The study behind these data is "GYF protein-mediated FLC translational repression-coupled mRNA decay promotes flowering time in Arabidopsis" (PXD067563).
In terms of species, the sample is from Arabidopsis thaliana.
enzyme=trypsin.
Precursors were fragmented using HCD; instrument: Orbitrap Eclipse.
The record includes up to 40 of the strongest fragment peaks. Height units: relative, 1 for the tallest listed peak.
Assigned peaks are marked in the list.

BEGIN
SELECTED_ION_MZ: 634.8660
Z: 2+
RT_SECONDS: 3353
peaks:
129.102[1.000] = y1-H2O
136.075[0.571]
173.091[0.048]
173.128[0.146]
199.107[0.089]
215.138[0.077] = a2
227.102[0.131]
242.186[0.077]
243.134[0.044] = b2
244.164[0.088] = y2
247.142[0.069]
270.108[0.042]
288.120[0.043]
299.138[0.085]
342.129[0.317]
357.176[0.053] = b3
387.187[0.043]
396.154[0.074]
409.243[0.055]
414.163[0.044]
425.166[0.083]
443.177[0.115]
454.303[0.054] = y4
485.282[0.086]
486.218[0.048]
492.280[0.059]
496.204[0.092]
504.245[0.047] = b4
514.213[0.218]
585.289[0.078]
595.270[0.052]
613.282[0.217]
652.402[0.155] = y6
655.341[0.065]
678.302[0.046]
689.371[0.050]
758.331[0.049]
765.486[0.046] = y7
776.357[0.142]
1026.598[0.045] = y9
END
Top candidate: IENFIPTPIPK
Match confidence: probable
Competing matches: none in contention
Formula: C61H97N13O16; Precursor error: -0.1 ppm; Matched intensity: 33%; Cleavages seen: 6 of 10; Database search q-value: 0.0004; Stretches of unproven order: I1-E2, P6-T7, P8-I9, P10-K11